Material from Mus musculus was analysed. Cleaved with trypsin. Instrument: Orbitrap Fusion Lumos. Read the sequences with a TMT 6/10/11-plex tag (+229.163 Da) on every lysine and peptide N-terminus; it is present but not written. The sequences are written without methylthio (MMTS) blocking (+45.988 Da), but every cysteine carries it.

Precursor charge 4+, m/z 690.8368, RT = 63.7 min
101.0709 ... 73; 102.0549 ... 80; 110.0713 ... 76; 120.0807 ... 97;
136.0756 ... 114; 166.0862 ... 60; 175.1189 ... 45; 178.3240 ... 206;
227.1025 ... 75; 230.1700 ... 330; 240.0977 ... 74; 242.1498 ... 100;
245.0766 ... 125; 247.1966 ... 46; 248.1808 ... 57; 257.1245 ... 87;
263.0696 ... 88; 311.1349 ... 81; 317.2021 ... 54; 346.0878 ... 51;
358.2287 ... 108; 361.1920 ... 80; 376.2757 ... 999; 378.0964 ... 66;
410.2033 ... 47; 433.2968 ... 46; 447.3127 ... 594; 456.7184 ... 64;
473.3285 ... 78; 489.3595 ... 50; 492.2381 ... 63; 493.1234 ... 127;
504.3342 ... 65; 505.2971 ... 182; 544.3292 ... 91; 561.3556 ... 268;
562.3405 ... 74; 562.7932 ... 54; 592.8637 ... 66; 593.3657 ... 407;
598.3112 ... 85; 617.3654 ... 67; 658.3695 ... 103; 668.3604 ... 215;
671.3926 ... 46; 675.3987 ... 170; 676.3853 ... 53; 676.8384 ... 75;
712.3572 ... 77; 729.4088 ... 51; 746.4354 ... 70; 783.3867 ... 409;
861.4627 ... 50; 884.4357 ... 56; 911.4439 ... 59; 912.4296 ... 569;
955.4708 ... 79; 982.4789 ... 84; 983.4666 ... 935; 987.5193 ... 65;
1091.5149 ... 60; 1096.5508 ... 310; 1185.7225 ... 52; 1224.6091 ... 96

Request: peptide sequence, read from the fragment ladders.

A neutral mass of 2759.318 Da follows from the precursor at m/z 690.8368 with charge 4+.

From the C-terminus, the y series, with water plus one proton (19.018) as its origin:
y1 376.2757: +357.2579 = K(+229.16)
y2 447.3127: +71.0370 = A
y3 561.3556: +114.0429 = N
y4 675.3987: +114.0431 = N
y5 746.4354: +71.0367 = A
y6 861.4627: +115.0273 = D
y8 1091.5149: +230.0522 = tentatively D + D
From the final y ion to the full peptide (MH+): 1668.81 = a stretch of undetermined residues

b series from the N-terminal end, starting value H+ (1.007):
b1 358.2287: +357.2214 = Q with the terminal +229.16
b2 505.2971: +147.0684 = F
b3 668.3604: +163.0633 = Y
b4 783.3867: +115.0263 = D
b5 912.4296: +129.0429 = tentatively E
b6 983.4666: +71.0370 = A
b7 1096.5508: +113.0842 = L/I
b8 1224.6091: +128.0583 = Q

The complement of y 1091.5149 lies 445.21 from b 1224.6091: a stretch of undetermined residues

Reading, N- to C-terminus: QFYD<gap 129.0429>ALQ<gap 445.21><gap 230.0522>DANNAK (unresolved stretches are given as masses). L = Leu or Ile.

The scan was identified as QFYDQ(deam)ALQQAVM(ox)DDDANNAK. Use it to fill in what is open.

129.0429 Da is Q(deam), whose residues add up to 129.043.
445.21 Da is QAVM(ox), whose residues add up to 445.200.
230.0522 Da is DD, whose residues add up to 230.054.
The peptide's calculated mass is 2759.311 Da.

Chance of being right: 0.99
Peak annotations: imm Q = 101.0709, imm F = 120.0807, imm Y = 136.0756, intact tag = 230.1700, internal LQ = 242.1498, internal DQ(deam) = 245.0766, internal QQ = 257.1245, internal M(ox)D = 263.0696, internal DDD = 346.0878, b1 = 358.2287, y1 = 376.2757, internal M(ox)DD = 378.0964, y2 = 447.3127, internal M(ox)DDD = 493.1234, b2 = 505.2971, y3-NH3 = 544.3292, y3 = 561.3556, y4-NH3 = 658.3695, b3 = 668.3604, y4 = 675.3987, y5-NH3 = 729.4088, y5 = 746.4354, b4 = 783.3867, y6 = 861.4627, a5 = 884.4357, b5 = 912.4296, a6 = 955.4708, b6 = 983.4666, y8 = 1091.5149, b7 = 1096.5508, b8 = 1224.6091